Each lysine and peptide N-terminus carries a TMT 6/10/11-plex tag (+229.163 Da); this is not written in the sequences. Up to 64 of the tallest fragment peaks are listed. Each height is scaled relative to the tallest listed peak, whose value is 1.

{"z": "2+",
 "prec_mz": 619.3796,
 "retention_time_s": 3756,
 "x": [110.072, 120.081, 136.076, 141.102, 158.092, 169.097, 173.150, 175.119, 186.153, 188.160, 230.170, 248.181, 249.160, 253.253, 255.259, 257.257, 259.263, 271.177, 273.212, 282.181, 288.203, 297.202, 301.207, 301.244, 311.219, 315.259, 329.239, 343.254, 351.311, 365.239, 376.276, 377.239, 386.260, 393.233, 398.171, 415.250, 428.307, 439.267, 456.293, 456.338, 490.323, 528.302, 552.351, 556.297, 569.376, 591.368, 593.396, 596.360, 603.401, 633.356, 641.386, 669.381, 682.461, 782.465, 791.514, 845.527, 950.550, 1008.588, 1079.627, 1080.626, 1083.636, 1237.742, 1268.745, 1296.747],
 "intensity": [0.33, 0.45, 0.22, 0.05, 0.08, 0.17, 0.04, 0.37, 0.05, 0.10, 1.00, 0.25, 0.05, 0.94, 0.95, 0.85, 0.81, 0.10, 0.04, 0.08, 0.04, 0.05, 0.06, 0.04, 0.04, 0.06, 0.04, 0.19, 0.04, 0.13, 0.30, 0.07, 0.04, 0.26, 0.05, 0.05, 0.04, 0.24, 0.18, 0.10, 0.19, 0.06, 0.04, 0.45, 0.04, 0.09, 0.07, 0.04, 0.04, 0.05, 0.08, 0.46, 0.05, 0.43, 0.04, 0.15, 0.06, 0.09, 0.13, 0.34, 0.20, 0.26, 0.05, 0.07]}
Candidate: YYILPAIR
Match probability: 0.99
Not ruled out: none close
Elemental formula: C58[13C]4H97N12[15N]O13
Calculated monoisotopic mass: 1236.7433 Da
Intensity explained: 38%
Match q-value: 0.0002
Precursor neutral mass: 1236.745 Da
What each peak is:
y1 +R: 175.119
y2 +I: 288.203
y4 +PA: 456.293
y5 +L: 569.376
y6 +I: 682.461
y7 +Y: 845.527
b1 +Y: 393.233
b2 +Y: 556.297
b3 +I: 669.381
b4 +L: 782.465
b6 +PA: 950.550
y1-NH3: 158.092
y2-NH3: 271.177
y4-NH3: 439.267
y5-NH3: 552.351
a1: 365.239
a2: 528.302
a3: 641.386
precursor: 1237.742
int LPA: 282.181
imm. Y: 136.076
cleaved tag: 230.170

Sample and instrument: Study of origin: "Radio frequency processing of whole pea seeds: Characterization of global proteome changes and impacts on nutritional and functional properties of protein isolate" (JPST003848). The sample derives from Lathyrus oleraceus subsp. oleraceus. Recorded for this sample: material: seed protein isolate. The sample was digested using trypsin. Instrument of acquisition: Q Exactive.